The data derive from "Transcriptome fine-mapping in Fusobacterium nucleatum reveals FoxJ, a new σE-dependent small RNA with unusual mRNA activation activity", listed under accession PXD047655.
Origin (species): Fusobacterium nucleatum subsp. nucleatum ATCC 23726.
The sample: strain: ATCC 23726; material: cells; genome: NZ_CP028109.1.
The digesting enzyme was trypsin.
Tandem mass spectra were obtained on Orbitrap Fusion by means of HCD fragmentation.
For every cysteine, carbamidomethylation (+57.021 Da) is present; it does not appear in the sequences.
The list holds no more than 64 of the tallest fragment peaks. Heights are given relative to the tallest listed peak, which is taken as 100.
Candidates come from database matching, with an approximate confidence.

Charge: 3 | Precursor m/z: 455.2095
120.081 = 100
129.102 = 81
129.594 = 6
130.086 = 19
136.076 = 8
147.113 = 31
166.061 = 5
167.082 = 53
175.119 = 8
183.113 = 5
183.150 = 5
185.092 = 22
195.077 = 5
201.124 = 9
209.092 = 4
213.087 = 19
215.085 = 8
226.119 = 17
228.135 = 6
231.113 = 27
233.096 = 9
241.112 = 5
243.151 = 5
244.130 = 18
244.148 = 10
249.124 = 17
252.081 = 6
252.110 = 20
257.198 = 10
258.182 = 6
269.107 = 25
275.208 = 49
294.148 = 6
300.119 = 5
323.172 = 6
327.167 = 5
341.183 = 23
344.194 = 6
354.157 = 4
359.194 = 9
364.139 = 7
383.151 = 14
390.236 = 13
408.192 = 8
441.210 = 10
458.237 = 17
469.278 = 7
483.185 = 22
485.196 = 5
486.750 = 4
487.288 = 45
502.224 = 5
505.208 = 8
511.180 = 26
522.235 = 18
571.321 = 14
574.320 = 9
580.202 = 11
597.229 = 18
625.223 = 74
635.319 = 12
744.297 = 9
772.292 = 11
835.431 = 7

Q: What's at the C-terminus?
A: Lysine (K)

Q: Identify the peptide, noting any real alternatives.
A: EMMHNFSPDKK
Confidence: almost certain, 99%

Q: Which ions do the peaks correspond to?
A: 120.081 is imm F, 129.102 is y1-H2O, 129.594 is y2-NH3++, 130.086 is y1-NH3, 147.113 is y1, 167.082 is internal SP-H2O, 185.092 is internal SP, 213.087 is internal PD, 233.096 is a2, 241.112 is internal MH-CO, 244.130 is internal DK, 244.148 is y4++, 252.110 is internal HN, 257.198 is y2-H2O, 258.182 is y2-NH3, 269.107 is internal MH, 275.208 is y2, 300.119 is internal SPD, 341.183 is internal PDK, 364.139 is a3, 383.151 is internal MHN, 390.236 is y3, 469.278 is y4-H2O, 486.750 is y8++, 487.288 is y4, 511.180 is b4-H2O, 574.320 is y5, 625.223 is b5-H2O, 772.292 is b6-H2O, 835.431 is y7

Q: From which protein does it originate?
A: Adenylosuccinate lyase (purB, D5RBX9), residues 18 to 28.